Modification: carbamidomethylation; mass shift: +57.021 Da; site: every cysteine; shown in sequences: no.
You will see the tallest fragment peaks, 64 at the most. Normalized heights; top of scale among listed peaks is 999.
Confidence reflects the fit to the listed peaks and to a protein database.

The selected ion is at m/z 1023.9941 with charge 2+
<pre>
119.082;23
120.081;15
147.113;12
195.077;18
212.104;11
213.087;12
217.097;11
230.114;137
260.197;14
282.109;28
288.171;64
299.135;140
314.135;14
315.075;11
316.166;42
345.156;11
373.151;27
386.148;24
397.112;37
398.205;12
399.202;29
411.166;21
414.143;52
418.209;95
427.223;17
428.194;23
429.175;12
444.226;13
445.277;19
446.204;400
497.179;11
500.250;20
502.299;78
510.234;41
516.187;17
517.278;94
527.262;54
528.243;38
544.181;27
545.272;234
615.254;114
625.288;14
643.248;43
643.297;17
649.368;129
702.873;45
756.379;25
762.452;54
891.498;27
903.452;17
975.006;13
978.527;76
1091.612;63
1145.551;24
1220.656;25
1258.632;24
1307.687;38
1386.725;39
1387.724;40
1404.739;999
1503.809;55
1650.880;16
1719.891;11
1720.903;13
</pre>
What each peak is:
147.113,y1
260.197,y2
445.277,y4
502.299,y5
649.368,y6
762.452,y7
891.498,y8
978.527,y9
1091.612,y10
1220.656,y11
1307.687,y12
1404.739,y13
702.873,y13²⁺
1503.809,y14
1650.880,y15
230.114,b2
397.112,b3
544.181,b4
643.248,b5
1386.725,y13-H2O
1387.724,y13-NH3
1719.891,y16-H3PO4
212.104,b2-H2O
213.087,b2-NH3
299.135,b3-H3PO4
446.204,b4-H3PO4
545.272,b5-H3PO4
516.187,a4
615.254,a5
975.006,precursor-H3PO4²⁺
314.135,int(PSE)
315.075,int(S(ph)F)
414.143,int(S(ph)FV)
427.223,int(PSEL)
643.297,int(PSELSE)
120.081,Imm-F
1720.903,y16-H3PO4 iso1
Likeliest peptide: TQS(ph)FVPSELSEIFGGQLK
Match probability: 98%
Not ruled out: none
Elemental formula: C89H140N21O32P
Theoretical neutral mass: 2045.9711 Da
Matched intensity: 79%
Organism: Arabidopsis thaliana
Measured neutral mass: 2045.974 Da
Order not fixed by the main ion series: T1-Q2, G15-Q16

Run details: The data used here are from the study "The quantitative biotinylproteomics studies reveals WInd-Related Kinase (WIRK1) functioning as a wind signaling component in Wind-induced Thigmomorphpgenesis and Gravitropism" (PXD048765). Sample from Arabidopsis thaliana. The sample: material: aerial parts; treatment: wind 4 m/s for 5 min; genotype: MKK1-TurboID transgenic. Acquired on Orbitrap Fusion Lumos.